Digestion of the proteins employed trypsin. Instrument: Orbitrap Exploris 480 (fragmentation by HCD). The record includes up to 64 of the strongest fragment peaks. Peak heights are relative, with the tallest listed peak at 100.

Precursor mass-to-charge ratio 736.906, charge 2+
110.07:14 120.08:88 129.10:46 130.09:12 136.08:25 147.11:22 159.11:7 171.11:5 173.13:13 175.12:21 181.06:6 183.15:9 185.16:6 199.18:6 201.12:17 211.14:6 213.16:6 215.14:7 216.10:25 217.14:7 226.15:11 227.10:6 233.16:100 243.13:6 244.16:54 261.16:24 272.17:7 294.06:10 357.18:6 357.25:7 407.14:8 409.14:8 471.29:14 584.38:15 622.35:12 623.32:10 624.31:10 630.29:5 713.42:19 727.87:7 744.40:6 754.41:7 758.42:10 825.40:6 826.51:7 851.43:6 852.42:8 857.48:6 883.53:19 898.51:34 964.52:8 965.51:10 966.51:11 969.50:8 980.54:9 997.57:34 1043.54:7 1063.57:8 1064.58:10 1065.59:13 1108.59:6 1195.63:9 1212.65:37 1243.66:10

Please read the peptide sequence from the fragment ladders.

The neutral mass is 1471.797 Da for the 2+ precursor at m/z 736.906.

Reading from the C-terminal end, the y series starts at water plus a proton (19.018):
y1 147.11: +128.09 = K
y2 244.16: +97.05 = P
y3 357.25: +113.09 = L/I
y4 471.29: +114.04 = N
y5 584.38: +113.09 = L/I
y6 713.42: +129.04 = E
y7 826.51: +113.09 = L/I
y8 883.53: +57.02 = G
y9 997.57: +114.04 = N
y11 1212.65: +215.08 = possibly N + T, or Q + S
Gap from the last y ion to MH+: 260.15 = possibly F + L/I

Sequence with mass gaps: <260.15><215.08>NGLELNLPK. Any L could be I.

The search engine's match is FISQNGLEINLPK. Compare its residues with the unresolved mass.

260.15 Da is FI, whose residues add up to 260.152.
215.08 Da is SQ, whose residues add up to 215.091.
Calculated mass 1471.803 Da; observed 1471.797 Da.

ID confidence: high, 99%
Peak annotations:
120.08: imm(F)
129.10: y1-H2O
130.09: y1-NH3
147.11: y1
171.11: int. GL
173.13: int. IS-CO
183.15: int. LP-CO
201.12: int. IS
211.14: int. LP
215.14: int. LE-CO
216.10: int. SQ
226.15: y2-H2O
233.16: a2
243.13: int. LE
244.16: y2
261.16: b2
357.18: int. EIN
357.25: y3
471.29: y4
584.38: y5
630.29: b6-NH3
713.42: y6
826.51: y7
883.53: y8
980.54: y9-NH3
997.57: y9
1195.63: y11-NH3
1212.65: y11